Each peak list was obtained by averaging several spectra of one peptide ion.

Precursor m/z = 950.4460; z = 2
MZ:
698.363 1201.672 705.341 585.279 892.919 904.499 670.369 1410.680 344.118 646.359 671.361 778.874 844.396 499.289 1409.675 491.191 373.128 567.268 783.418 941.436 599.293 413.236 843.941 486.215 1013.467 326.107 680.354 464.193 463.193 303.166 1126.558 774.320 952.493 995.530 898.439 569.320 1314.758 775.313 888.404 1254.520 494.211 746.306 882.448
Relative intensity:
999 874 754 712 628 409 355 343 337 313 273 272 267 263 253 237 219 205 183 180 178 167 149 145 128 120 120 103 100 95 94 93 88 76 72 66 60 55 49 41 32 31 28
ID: DPMFPWLDDHFPVAGR
Chance of being right: 0.99
Could also be: -
Modified residues: none; Molecular formula: C89H122N22O23S; Cleavages seen: 10 of 15
Ions assigned: 499.289 [y5]; 646.359 [y6]; 783.418 [y7]; 898.439 [y8]; 1013.467 [y9]; 1126.558 [y10]; 1409.675 [y12]; 705.341 [y12^2+]; 778.874 [y13^2+]; 844.396 [y14^2+]; 892.919 [y15^2+]; 344.118 [b3]; 491.191 [b4]; 774.320 [b6]; 1254.520 [b10]; 326.107 [b3-H2O]; 463.193 [a4]; 941.436 [precursor-H2O^2+]; 775.313 [b6 13C]; 1410.680 [y12 13C]

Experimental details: The specimen is from Zea mays. Fragmentation was carried out by CID.